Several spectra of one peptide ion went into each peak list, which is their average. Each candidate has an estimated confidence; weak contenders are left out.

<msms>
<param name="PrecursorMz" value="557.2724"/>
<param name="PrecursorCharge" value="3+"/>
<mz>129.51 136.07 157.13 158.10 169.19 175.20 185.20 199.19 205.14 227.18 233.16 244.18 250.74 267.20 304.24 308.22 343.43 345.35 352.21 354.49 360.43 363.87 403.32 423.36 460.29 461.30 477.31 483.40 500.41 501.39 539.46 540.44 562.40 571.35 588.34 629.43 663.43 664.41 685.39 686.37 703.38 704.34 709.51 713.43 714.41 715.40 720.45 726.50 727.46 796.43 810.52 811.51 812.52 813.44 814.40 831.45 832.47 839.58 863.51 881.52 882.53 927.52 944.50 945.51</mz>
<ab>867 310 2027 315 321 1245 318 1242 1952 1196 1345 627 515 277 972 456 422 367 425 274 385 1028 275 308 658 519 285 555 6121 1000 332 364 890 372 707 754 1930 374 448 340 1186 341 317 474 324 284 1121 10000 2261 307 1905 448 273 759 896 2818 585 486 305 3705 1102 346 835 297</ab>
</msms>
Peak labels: y1 +R 175.20; y2 +E 304.24; y3 +V 403.32; y4 +P 500.41; y4++ 250.74; y5 +E 629.43; y6 +P 726.50; y6++ 363.87; y7 +L 839.58; y11++ 663.43; b3 +KTD 345.35; b4 +D 460.29; b5 +Q 588.34; b6 +D 703.38; b6++ 352.21; b7 +Q 831.45; b8 +L 944.50; y1-H2O 157.13; b5-NH3 571.35; b6-H2O 685.39; b7-H2O 813.44; b7-NH3 814.40; b8-NH3 927.52; y4 iso1 501.39; b6 iso1 704.34; y6 iso1 727.46; b7 iso1 832.47; b8 iso1 945.51
Candidate sequences:
1. KTDDQDQLPEPVER - 0.98
Mods: none; Theoretical neutral mass: 1668.7955 Da; Cleavages seen: 11 of 13; Order not fixed by the main ion series: K1-D3

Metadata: Sample from Zea mays. Peptide fragmentation: HCD. Low-resolution MS/MS; allow 0.5 m/z on fragment masses.